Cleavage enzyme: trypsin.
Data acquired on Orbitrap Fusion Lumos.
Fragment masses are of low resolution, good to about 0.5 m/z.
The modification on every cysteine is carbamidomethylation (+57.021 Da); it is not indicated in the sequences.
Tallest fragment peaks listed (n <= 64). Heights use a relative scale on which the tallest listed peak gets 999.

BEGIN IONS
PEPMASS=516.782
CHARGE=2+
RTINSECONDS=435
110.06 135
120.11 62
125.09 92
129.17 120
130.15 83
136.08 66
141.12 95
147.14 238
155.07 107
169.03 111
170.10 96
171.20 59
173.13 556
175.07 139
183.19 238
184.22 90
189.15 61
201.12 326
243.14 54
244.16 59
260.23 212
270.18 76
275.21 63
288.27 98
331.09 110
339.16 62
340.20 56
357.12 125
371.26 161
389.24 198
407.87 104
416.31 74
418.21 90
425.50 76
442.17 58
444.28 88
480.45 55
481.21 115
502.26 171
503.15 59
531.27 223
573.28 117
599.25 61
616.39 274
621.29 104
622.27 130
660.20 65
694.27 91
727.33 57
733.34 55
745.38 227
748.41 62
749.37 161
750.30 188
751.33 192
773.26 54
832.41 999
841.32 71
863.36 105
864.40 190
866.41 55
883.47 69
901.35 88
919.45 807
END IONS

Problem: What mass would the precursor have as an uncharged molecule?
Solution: 1031.549 Da, calculated as (m/z − 1.00728) × 2.

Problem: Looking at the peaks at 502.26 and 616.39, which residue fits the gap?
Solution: For a gap of 114.13, the match is asparagine (N), with residue mass 114.04.

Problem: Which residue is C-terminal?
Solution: Residue: lysine (K).

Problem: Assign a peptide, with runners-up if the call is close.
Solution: LSSENIELK
Certainty: 99%

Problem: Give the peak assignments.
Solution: y7 (832.41) | y8 (919.45) | a2 (173.13) | b2 (201.12) | y5 (616.39) | y1 (147.14) | b2-18 (183.19) | y6 (745.38) | b5 (531.27) | y2 (260.23) | y3 (389.24) | y4 (502.26) | y3-18 (371.26) | y1-18 (129.17) | b3 (288.27) | b3-18 (270.18) | y5-17 (599.25) | y4 isotope (503.15) | y6-18 (727.33) | b7 (773.26) | y2-17 (243.14)